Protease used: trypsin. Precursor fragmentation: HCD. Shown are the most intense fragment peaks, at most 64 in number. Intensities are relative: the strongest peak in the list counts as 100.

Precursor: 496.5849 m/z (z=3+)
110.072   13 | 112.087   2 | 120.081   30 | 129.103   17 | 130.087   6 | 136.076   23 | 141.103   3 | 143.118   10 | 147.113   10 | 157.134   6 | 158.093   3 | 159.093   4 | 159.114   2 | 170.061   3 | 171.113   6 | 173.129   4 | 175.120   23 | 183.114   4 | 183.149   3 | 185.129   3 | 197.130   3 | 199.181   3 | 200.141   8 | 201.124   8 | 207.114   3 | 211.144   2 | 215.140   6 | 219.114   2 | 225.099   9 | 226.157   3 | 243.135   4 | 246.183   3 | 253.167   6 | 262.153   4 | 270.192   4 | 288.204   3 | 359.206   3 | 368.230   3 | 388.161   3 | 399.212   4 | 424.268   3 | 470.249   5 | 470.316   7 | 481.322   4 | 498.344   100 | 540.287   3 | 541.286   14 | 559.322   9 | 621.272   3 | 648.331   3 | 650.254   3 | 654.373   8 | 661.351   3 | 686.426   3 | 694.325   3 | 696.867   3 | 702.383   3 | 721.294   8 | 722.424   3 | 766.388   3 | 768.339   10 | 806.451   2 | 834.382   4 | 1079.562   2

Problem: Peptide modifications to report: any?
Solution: No, none.

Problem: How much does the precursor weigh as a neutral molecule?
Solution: (m/z − 1.00728) × 3 = 1486.733 Da.

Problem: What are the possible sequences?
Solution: SHYFDALLAAHSR (firm)

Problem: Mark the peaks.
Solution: 120.081 (F immonium); 175.120 (y1); 136.076 (Y immonium); 541.286 (y5); 110.072 (H immonium); 225.099 (b2); 654.373 (y6); 721.294 (b6); 470.249 (y4); 834.382 (b7); 262.153 (y2); 399.212 (y3); 650.254 (b5); 158.093 (y1-NH3); 388.161 (b3); 112.087 (R-NH3 immonium)